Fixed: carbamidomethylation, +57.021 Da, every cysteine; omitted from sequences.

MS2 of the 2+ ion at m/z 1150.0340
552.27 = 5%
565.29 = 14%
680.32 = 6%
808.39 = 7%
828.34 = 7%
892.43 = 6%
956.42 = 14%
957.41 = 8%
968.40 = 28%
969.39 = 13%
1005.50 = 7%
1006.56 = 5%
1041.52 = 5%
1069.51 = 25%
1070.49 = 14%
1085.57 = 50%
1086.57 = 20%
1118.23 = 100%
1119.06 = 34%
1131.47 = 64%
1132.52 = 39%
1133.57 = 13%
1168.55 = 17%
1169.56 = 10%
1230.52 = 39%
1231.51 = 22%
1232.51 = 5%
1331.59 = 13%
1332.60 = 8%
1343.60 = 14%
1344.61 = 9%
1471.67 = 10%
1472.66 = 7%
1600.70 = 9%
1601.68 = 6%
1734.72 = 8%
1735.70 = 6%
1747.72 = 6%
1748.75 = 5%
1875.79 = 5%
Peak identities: y4 (565.29), y5 +D (680.32), y6 +Q (808.39), y7 +C (968.40), y8 +Y (1131.47), y9 +V (1230.52), y10 +I (1343.60), y11 +Q (1471.67), y12 +E (1600.70), y13 +M[Oxidation] (1747.72), y14 +Q (1875.79), b4 (552.27), b6 +M[Oxidation]E (828.34), b7 +Q (956.42), b8 +I (1069.51), b9 +V (1168.55), b10 +Y (1331.59), b13 +CQD (1734.72), a8 (1041.52), b7 iso1 (957.41), y7 iso1 (969.39), b8 iso1 (1070.49), y8 iso1 (1132.52), b9 iso1 (1169.56), y9 iso1 (1231.51), b10 iso1 (1332.60), y10 iso1 (1344.61), y11 iso1 (1472.66), b13 iso1 (1735.70), y13 iso1 (1748.75)
Potential peptides: {"[Delta:H(2)C(2)]-LHFQM[Oxidation]EQIVYCQDQVYR": "fairly confident, 85%"}
Mass error: -1.2 ppm | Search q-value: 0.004 | Source protein: Interferon-induced GTP-binding protein Mx1 (MX1, P20591) | Residues: 523-539 | Neutral mass: 2298.053 Da

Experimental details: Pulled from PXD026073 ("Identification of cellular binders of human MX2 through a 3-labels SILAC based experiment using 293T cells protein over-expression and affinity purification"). Source species: Homo sapiens. Protease used: trypsin. Mass spectrometer: LTQ Orbitrap Velos. Low-resolution MS/MS; allow 0.5 m/z on fragment masses.